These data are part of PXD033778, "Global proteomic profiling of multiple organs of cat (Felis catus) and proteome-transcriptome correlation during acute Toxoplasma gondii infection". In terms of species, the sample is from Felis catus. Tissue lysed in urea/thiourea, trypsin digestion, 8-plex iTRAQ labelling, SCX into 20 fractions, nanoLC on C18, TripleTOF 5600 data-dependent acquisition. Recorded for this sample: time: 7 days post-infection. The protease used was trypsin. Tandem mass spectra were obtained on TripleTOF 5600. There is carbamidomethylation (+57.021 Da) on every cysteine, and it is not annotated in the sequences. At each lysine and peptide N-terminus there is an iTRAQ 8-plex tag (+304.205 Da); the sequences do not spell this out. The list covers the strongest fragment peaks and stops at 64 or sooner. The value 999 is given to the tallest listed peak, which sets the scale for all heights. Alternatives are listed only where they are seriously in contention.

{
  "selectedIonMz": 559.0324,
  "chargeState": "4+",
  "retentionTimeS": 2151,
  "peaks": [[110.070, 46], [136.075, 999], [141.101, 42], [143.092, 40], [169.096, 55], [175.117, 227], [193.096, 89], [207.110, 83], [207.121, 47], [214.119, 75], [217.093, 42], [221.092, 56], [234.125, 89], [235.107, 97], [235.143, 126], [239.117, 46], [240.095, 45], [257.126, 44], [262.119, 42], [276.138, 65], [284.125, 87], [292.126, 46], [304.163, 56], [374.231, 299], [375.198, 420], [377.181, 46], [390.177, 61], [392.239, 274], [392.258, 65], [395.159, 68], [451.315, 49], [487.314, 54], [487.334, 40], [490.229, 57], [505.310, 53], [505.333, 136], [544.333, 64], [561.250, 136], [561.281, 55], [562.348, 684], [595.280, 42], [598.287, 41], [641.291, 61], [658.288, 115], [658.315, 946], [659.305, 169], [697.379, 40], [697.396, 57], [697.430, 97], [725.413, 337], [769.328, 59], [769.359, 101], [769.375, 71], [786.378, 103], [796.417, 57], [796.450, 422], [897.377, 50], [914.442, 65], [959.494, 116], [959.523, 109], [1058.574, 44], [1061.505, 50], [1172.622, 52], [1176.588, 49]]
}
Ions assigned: 136.075 -> imm(Y), 658.315 -> y6, 562.348 -> b3, 796.450 -> b5, 375.198 -> y3, 725.413 -> b4, 392.239 -> b1, 175.117 -> y1, 505.333 -> b2, 959.523 -> b6, 786.378 -> y7, 769.359 -> y7-NH3, 235.107 -> int(YA), 193.096 -> int(GY-CO), 234.125 -> int(NF-CO), 284.125 -> int(PAD), 214.119 -> int(VN), 914.442 -> y8, 544.333 -> b3-H2O, 641.291 -> y6-NH3, 390.177 -> int(NFQ), 490.229 -> y4, 221.092 -> int(GY), 304.163 -> y2, 169.096 -> int(PA), 487.314 -> b2-H2O, 1172.622 -> b8, 1061.505 -> y9, 377.181 -> int(YVN), 257.126 -> int(QQ), 1058.574 -> b7, 141.101 -> int(PA-CO), 262.119 -> int(NF)
Leading candidate: SLGYAYVNFQQPADAER
Certainty: 99%
Competing matches: none
PTMs: only the fixed ones
Formula: C93[13C]7H149N26[15N]O31
Calculated mass: 2232.1118 Da
Bond coverage: 15 of 16
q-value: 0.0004
Neutral mass: 2232.100 Da
Order not fixed by the main ion series: P12-A13